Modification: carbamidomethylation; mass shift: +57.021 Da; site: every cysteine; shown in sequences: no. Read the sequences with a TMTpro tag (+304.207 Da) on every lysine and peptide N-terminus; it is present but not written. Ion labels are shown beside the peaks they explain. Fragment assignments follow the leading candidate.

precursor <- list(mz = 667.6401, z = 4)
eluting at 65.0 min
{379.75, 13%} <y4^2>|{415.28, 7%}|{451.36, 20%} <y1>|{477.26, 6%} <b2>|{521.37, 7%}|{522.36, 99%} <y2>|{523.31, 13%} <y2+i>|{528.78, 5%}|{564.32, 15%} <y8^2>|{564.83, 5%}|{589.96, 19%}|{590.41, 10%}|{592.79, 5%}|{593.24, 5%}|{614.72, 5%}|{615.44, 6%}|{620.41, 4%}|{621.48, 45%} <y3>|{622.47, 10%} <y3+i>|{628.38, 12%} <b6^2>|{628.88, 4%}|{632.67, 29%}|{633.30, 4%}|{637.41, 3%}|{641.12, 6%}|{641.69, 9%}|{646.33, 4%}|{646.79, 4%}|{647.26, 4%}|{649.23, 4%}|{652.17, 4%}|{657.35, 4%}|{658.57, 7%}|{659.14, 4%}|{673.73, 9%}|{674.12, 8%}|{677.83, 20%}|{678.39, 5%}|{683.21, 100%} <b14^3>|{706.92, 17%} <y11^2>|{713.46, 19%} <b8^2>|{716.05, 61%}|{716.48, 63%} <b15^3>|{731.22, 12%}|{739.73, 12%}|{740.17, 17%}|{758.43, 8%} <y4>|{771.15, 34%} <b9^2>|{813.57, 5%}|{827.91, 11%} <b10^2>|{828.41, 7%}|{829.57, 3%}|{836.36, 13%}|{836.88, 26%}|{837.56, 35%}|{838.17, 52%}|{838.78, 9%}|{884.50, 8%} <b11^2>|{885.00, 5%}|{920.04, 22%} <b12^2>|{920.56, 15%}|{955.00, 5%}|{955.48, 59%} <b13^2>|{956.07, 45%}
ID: GDKFQAVAN[+0.9840]NLAAHVAK - likely / GDKFQAVANN[+0.9840]LAAHVAK - long shot
Taxon: Streptomyces formicae
Observed mass: 2666.531 Da

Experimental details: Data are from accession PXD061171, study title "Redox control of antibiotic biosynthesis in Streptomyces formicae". Material from Streptomyces formicae was analysed. Sample details: material: whole-cell biomass; medium: SFM agar; time: 5 days growth. Digested with trypsin. Instrument used: Orbitrap Eclipse. Fragmentation used: CID. Expect fragment mass errors of up to 0.5 m/z.